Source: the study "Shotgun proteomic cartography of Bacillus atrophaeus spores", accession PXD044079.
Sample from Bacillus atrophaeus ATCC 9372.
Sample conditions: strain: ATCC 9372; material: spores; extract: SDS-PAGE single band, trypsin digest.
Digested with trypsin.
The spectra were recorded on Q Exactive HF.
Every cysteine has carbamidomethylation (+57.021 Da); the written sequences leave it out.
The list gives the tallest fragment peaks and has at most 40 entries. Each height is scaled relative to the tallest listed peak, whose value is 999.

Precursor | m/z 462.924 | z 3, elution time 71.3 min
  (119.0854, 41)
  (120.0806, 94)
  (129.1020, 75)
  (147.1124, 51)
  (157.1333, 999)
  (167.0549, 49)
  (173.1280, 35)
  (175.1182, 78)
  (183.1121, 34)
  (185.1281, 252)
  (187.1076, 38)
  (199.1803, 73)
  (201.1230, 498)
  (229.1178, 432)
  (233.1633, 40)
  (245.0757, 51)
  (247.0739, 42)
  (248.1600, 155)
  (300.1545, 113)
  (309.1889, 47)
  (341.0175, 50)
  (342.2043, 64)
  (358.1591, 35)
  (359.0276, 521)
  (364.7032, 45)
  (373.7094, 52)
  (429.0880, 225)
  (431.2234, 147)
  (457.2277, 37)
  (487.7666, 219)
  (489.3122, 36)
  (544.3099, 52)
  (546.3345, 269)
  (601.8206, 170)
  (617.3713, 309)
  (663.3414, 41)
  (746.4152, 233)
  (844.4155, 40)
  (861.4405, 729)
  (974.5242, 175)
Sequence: AIDLIDEAGSKVR [0.99]
Chemical formula: C59H103N17O21
Monoisotopic mass: 1385.7514 Da
Explained intensity: 76%
Bonds covered: 9 of 12
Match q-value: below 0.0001
From protein: ClpC (BATR1942_19040, A0ABN3ZFB9)
Neutral mass: 1385.750 Da
Ion assignments: a2 = 157.1333; y8 = 861.4405; internal ID-CO = 201.1230; internal ID = 229.1178; y6 = 617.3713; y5 = 546.3345; b2 = 185.1281; y7 = 746.4152; y9(2+) = 487.7666; y9 = 974.5242; y11(2+) = 601.8206; y8(2+) = 431.2234; b3 = 300.1545; y1 = 175.1182; internal IDL = 342.2043; y10(2+) = 544.3099; y7(2+) = 373.7094; internal DE = 245.0757; y6(2+) = 309.1889; y7-H2O(2+) = 364.7032; y8-NH3 = 844.4155; internal DLID = 457.2277; y4 = 489.3122; internal IDE = 358.1591